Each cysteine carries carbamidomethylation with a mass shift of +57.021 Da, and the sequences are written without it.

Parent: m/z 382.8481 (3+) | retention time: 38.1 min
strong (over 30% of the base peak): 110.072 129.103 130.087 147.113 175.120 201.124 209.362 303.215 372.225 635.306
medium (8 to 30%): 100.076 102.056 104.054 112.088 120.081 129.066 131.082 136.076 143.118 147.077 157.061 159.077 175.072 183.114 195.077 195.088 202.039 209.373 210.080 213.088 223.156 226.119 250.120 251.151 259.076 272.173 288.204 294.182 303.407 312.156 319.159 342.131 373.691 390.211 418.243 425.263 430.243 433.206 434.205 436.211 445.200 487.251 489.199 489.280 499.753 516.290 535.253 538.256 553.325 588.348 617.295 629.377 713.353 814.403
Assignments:
  175.120 y1
  110.072 imm H
  147.077 a2
  713.353 y5
  814.403 y6
  157.061 b2-H2O
  553.325 y4
  175.072 b2
  288.204 y2
  112.088 imm R-NH3
  425.263 y3
Shortlist:
1. SSSATCQHLR	90%
Modifications: only the fixed ones
Calculated mass: 1145.5248 Da
Error: -2.0 ppm
Cleavages seen: 7 of 9
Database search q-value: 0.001
Protein match: Phosphatidate cytidylyltransferase, mitochondrial (CG33331, Q8INF2)
Location: 254-263
Organism: Drosophila melanogaster
Precursor neutral mass: 1145.522 Da
Stretches of unproven order: S3-A4

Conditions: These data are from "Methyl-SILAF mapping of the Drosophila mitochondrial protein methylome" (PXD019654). Sampled organism(s): Drosophila melanogaster. Digested with trypsin. The spectra were recorded with HCD fragmentation.